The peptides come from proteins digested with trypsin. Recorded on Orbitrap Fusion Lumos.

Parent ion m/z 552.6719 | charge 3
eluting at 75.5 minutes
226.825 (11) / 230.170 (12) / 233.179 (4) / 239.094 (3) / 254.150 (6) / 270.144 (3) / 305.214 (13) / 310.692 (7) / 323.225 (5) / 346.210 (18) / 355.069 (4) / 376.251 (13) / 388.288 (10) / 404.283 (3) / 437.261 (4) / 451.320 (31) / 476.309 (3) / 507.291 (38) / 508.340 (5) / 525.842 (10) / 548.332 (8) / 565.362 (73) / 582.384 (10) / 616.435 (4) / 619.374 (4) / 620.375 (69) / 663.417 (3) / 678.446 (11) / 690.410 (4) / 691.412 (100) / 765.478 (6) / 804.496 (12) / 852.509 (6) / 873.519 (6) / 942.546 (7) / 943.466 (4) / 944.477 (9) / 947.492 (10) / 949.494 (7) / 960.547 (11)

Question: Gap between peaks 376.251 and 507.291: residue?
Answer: The two peaks differ by 131.040; this matches methionine (M), residue mass 131.040.

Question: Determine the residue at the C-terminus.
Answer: Lysine (K)

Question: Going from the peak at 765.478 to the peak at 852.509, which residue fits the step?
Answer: The residue matching the gap of 87.031 is serine (S), residue mass 87.032.

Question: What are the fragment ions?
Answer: 451.320 y1 +K(tmtpro); 565.362 y2 +N; 678.446 y3 +I; 765.478 y4 +S; 852.509 y5 +S; 376.251 b1 +(tmtpro)-A; 507.291 b2 +M; 620.375 b3 +I; 691.412 b4 +A; 804.496 b5 +L; 548.332 y2-NH3; 873.519 b6-H2O; 960.547 b7-H2O; 663.417 a4; 305.214 cleaved tag

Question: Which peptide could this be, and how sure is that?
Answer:
* (tmtpro)-AMIALSSINK(tmtpro) [0.99]

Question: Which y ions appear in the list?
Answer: y1, y2, y3, y4 and y5.

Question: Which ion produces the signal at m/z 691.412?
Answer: The m/z 691.412 peak is b4, meaning the first 4 residues (AMIA), charge 1+.

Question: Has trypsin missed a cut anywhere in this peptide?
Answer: Missed sites: 0.

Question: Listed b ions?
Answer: b1, b2, b3, b4 and b5.